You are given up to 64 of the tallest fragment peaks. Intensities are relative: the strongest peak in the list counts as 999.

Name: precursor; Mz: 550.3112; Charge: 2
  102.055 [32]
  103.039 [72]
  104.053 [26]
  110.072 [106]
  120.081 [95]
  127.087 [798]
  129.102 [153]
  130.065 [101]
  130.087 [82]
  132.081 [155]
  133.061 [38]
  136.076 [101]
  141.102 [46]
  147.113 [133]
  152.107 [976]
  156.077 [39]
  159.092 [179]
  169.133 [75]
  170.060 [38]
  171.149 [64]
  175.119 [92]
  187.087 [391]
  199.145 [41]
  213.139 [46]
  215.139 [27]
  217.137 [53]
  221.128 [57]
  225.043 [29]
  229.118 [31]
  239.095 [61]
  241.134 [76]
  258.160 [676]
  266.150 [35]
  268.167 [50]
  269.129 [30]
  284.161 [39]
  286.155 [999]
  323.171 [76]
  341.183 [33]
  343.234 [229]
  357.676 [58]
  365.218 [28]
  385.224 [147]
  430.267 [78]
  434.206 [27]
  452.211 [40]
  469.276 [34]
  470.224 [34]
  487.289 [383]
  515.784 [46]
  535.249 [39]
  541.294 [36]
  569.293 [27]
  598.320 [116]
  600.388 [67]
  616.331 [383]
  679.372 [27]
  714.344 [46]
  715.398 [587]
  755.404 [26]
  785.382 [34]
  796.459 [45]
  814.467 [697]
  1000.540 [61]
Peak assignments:
y1 +K: 147.113
y2 +K[+68.0262]: 343.234
y3 +S: 430.267
y4 +G: 487.289
y5 +E: 616.331
y6 +V: 715.398
y7 +V: 814.467
y8 +W: 1000.540
b2 +VW: 286.155
b3 +V: 385.224
y1-H2O: 129.102
y1-NH3: 130.087
y4-H2O: 469.276
y5-H2O: 598.320
y7-H2O: 796.459
a2: 258.160
internal VV-CO: 171.149
internal VV: 199.145
internal VE: 229.118
internal SK[+68.0262]-H2O: 266.150
internal SK[+68.0262]: 284.161
internal GSK[+68.0262]-H2O: 323.171
internal GSK[+68.0262]: 341.183
internal EGSK[+68.0262]: 470.224
imm E: 102.055
imm W: 159.092
Top hit: VWVVEGSK[+68.0262]K (0.99)
Mods: crotonylation on K8
Precursor mass error: +0.5 ppm
Bonds covered: 8 of 8
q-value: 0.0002
From protein: Large ribosomal subunit protein bL19 (rplS, P0A7K8)
Taxon: Escherichia coli
Measured neutral mass: 1098.608 Da

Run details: Sample origin: Escherichia coli. The study asks whether lysine crotonylation occurs in Escherichia coli and how the crotonyltransferase YjgM affects polymyxin resistance through crotonylation of PmrA. Crotonylated peptides were enriched from whole-cell protein digests and analysed by LC-MS/MS. Only one wild-type run is deposited here. The proteins had been digested by trypsin. Note that the data were acquired on Q Exactive with HCD fragmentation.